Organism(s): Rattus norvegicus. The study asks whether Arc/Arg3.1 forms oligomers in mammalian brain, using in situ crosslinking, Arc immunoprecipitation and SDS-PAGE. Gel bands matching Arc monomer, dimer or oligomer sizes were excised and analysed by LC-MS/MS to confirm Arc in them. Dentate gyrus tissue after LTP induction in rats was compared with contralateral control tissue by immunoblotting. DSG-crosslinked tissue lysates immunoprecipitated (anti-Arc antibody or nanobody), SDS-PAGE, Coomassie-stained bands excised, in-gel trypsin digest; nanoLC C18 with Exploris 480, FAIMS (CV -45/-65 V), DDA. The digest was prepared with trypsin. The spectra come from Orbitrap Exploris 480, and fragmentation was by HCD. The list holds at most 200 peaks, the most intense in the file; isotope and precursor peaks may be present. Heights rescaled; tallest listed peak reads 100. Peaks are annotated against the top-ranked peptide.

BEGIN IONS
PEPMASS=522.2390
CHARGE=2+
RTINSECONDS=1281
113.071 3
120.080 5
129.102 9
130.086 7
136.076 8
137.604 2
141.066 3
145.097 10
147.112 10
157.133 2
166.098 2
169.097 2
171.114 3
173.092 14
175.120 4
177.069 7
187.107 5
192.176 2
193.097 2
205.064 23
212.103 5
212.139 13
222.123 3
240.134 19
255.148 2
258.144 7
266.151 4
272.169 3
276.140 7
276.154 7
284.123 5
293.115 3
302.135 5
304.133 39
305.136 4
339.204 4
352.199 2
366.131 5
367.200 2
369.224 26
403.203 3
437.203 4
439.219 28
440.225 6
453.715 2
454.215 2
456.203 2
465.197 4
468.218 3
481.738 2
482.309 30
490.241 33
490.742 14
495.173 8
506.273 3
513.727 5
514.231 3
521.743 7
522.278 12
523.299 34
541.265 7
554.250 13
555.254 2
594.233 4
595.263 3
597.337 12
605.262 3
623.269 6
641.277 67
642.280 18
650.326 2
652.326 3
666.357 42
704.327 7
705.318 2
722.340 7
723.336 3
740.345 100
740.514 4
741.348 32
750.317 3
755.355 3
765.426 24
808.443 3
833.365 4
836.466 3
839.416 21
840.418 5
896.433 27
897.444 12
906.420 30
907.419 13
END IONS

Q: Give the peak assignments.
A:
147.11 → y1 +K
276.15 → y2 +E
439.22 → y3 +Y
554.25 → y4 +D
641.28 → y5 +S
740.35 → y6 +V
839.42 → y7 +V
896.43 → y8 +G
205.06 → b2 +M(ox)G
304.13 → b3 +V
403.20 → b4 +V
490.24 → b5 +S
605.26 → b6 +D
129.10 → y1-H2O
130.09 → y1-NH3
258.14 → y2-H2O
623.27 → y5-H2O
722.34 → y6-H2O
141.07 → b2-CH4SO
240.13 → b3-CH4SO
339.20 → b4-CH4SO
541.27 → b6-CH4SO
704.33 → b7-CH4SO
750.32 → b7-H2O
833.37 → b8-CH4SO
177.07 → a2
276.14 → a3
513.73 → precursor-NH3 2+
169.10 → internal VS-H2O
187.11 → internal VS
284.12 → internal VSD-H2O
293.12 → internal YE
302.14 → internal VSD
366.13 → internal SDY
465.20 → internal VSDY
495.17 → internal SDYE
136.08 → imm(Y)
305.14 → b3 iso1
440.23 → y3 iso1
514.23 → precursor-NH3 2+ iso1
555.25 → y4 iso1
642.28 → y5 iso1
741.35 → y6 iso1
840.42 → y7 iso1
897.44 → y8 iso1

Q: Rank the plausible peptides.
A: M(ox)GVVSDYEK (99%)

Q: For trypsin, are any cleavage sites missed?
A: None present.

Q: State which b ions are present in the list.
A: b2, b3, b4, b5 and b6.

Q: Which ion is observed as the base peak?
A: The ion y6 accounts for m/z 740.345: the last 6 residues (VSDYEK), charge 1+.